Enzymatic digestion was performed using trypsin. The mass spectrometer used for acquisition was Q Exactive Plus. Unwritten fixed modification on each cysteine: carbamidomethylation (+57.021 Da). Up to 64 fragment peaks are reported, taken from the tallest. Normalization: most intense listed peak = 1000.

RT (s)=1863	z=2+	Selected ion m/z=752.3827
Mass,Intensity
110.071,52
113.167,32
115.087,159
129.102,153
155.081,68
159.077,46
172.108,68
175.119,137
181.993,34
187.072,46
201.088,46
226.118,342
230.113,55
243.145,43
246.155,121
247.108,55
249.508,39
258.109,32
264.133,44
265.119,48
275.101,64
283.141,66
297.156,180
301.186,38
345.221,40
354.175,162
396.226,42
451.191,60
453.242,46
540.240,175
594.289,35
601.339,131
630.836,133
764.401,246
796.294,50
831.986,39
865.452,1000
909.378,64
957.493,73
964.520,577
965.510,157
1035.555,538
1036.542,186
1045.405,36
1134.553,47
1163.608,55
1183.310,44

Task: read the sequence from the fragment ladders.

Precursor: m/z 752.3827; charge: 2+; neutral mass: 1502.751 Da.

y ladder from the C-terminus, baseline water + proton = 19.018:
y1 175.119: +156.101 = R
y2 246.155: +71.036 = A
y3 345.221: +99.066 = V
y5 601.339: +256.118 = tentatively Q + Q
y6 764.401: +163.062 = Y
y7 865.452: +101.051 = T
y8 964.520: +99.068 = V
y9 1035.555: +71.035 = A
y10 1163.608: +128.053 = Q
Mass difference, last y ion to MH+: 340.15 = a gap of unknown composition

b series, reading in from the N-terminus, initial value a proton (1.007):
b? 187.072: +186.065 = maybe W, or A + D, or E + G; order not shown
b? 540.240: +353.168 = a gap of unknown composition

b 187.072 plus y 1163.608 differs from the neutral mass plus two protons by 154.09 = maybe G + P; order not shown

So far the sequence reads [186.065][154.09]QAVTY[256.118]VAR, with masses in place of the unread parts.

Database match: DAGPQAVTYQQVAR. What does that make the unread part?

186.065 Da is DA, whose residues add up to 186.064.
154.09 Da is GP, whose residues add up to 154.074.
256.118 Da is QQ, whose residues add up to 256.117.
The whole peptide comes to 1502.748 Da, against 1502.751 measured.

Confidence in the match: firm
Peak identities:
- 155.08: int GP
- 159.08: a2
- 175.12: y1
- 187.07: b2
- 226.12: int PQ
- 246.16: y2
- 247.11: int TY-H2O
- 265.12: int TY
- 283.14: int GPQ
- 297.16: int PQA
- 345.22: y3
- 354.18: int AGPQ
- 396.23: int PQAV
- 451.19: b5-H2O
- 540.24: b6
- 601.34: y5
- 630.84: y11²⁺
- 764.40: y6
- 865.45: y7
- 964.52: y8
- 1035.56: y9
- 1163.61: y10